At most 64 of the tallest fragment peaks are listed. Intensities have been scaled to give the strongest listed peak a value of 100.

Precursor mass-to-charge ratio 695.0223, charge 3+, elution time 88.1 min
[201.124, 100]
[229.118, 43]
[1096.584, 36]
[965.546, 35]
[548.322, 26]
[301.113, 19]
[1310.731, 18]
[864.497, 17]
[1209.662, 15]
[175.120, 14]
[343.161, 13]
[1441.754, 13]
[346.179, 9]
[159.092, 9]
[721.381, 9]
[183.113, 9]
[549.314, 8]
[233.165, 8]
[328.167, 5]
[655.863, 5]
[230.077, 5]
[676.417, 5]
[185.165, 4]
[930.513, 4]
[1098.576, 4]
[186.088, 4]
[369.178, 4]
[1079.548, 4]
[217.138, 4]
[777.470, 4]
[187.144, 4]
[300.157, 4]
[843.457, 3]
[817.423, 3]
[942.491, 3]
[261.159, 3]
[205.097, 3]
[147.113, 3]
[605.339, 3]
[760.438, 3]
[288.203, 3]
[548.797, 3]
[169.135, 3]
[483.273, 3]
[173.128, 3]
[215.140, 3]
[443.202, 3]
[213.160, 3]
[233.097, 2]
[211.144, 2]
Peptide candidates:
  DLANDIMTLMTSTKPYLR (0.99)
Elemental formula: C90H151N23O29S2
Matched intensity: 83%
Bond coverage: 13 of 17
Annotation: 175.12 [y1] | 186.09 [int(AN)] | 187.14 [int(TL-28)] | 201.12 [a2] | 215.14 [int(TL)] | 229.12 [b2] | 230.08 [int(ND)] | 233.10 [int(MT)] | 288.20 [y2] | 300.16 [b3] | 301.11 [int(AND)] | 328.17 [int(IMT-18)] | 343.16 [int(NDI)] | 346.18 [int(IMT)] | 483.27 [y8^2] | 548.32 [y4] | 548.80 [y9^2] | 605.34 [y10^2] | 655.86 [y11^2] | 676.42 [y5] | 721.38 [y12^2] | 760.44 [y6-17] | 777.47 [y6] | 864.50 [y7] | 965.55 [y8] | 1079.55 [y9-17] | 1096.58 [y9] | 1209.66 [y10] | 1310.73 [y11] | 1441.75 [y12]

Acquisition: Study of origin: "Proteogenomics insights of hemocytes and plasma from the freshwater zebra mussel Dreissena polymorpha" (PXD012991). This one is from Dreissena polymorpha. Cleavage enzyme: trypsin. Instrument | Q Exactive.